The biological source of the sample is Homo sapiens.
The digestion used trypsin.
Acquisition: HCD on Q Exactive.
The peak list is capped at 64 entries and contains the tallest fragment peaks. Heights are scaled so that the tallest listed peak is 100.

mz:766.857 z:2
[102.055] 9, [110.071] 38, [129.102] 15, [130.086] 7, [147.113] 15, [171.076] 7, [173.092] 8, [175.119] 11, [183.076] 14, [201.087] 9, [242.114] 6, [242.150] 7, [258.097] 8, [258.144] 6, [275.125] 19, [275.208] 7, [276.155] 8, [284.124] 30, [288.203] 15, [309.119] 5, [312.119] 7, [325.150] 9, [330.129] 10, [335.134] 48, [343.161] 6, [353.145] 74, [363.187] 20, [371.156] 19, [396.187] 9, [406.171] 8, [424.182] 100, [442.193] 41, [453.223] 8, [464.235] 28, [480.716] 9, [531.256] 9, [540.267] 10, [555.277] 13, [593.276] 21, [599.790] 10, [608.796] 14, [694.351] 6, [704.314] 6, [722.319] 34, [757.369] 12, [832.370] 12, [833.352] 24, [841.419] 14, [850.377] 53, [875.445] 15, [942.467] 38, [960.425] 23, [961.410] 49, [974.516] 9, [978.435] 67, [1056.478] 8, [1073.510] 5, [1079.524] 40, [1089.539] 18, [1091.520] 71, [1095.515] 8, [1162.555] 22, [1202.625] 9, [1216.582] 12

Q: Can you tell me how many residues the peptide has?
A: 14 residues long.

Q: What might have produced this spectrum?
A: (pyro)-QATSALQQEETSEK - 99%

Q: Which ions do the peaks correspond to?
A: 424.182 [b5-H2O], 353.145 [b4-H2O], 1091.520 [y9], 978.435 [y8], 850.377 [y7], 961.410 [y8-NH3], 442.193 [b5], 722.319 [y6], 284.124 [b3], 464.235 [y4], 833.352 [y7-NH3], 960.425 [y8-H2O], 1162.555 [y10], 593.276 [y5], 363.187 [y3], 371.156 [b4], 147.113 [y1], 129.102 [y1-H2O], 183.076 [b2], 555.277 [b6], 832.370 [y7-H2O], 102.055 [immonium E], 480.716 [y8-H2O 2+], 173.092 [int AT], 276.155 [y2], 242.150 [int LQ], 130.086 [y1-NH3], 704.314 [y6-H2O], 258.144 [y2-H2O], 343.161 [a4], 1073.510 [y9-H2O]
Probable co-eluting peptide: EAELDVNEELDKK, 2+, precursor 766.38. Ions: 201.087 [b2], 275.208 [y2], 330.129 [b3], 875.445 [y7], 974.516 [y8], 1089.539 [y9], 1202.625 [y10]